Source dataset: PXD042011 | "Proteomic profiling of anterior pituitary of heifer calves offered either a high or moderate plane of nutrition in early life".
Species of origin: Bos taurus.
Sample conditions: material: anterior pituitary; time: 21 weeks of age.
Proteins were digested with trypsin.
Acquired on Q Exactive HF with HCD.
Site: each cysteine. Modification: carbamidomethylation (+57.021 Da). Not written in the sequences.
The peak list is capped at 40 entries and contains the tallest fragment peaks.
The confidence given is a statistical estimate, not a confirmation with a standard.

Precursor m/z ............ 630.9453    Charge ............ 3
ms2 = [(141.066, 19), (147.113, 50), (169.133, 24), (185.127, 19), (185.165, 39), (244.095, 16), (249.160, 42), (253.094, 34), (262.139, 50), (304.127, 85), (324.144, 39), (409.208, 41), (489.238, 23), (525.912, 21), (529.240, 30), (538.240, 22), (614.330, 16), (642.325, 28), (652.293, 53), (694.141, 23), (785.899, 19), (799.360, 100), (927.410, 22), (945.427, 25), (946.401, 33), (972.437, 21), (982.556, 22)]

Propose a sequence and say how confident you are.
YIHDLSSEM[Oxidation]FNEFDK, 99%

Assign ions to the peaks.
147.113 -> y1 | 244.095 -> int NE | 249.160 -> a2 | 253.094 -> int HD | 262.139 -> y2 | 409.208 -> y3 | 529.240 -> b4 | 614.330 -> a5 | 642.325 -> b5 | 652.293 -> y5 | 799.360 -> y6 | 945.427 -> b8 | 946.401 -> y7